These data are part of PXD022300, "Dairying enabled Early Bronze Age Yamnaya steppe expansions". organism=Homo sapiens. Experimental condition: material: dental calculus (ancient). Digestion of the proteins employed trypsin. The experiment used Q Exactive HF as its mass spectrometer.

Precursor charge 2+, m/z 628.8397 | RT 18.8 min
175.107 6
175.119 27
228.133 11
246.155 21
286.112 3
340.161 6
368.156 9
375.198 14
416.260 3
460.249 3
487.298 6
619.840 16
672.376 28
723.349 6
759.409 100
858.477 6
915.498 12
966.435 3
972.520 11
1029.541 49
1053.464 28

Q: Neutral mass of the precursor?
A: 1255.665 Da, where the mass equals 2 times (m/z − 1.00728).

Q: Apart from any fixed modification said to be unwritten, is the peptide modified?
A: Yes, citrullination on R8.

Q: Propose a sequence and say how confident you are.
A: GAVGGGVR[+0.9840]VQEAR (prob. 0.95)

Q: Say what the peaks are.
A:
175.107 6 n/a
175.119 27 y1
228.133 11 b3
246.155 21 y2
286.112 3 n/a
340.161 6 n/a
368.156 9 n/a
375.198 14 y3
416.260 3 n/a
460.249 3 n/a
487.298 6 n/a
619.840 16 n/a
672.376 28 n/a
723.349 6 n/a
759.409 100 y6
858.477 6 y7
915.498 12 y8
966.435 3 n/a
972.520 11 y9
1029.541 49 y10
1053.464 28 n/a

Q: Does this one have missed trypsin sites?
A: Missed cleavages: none.

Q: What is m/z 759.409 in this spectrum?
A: m/z 759.409 is assigned as y6, that is, the last 6 residues (RVQEAR), charge 1+.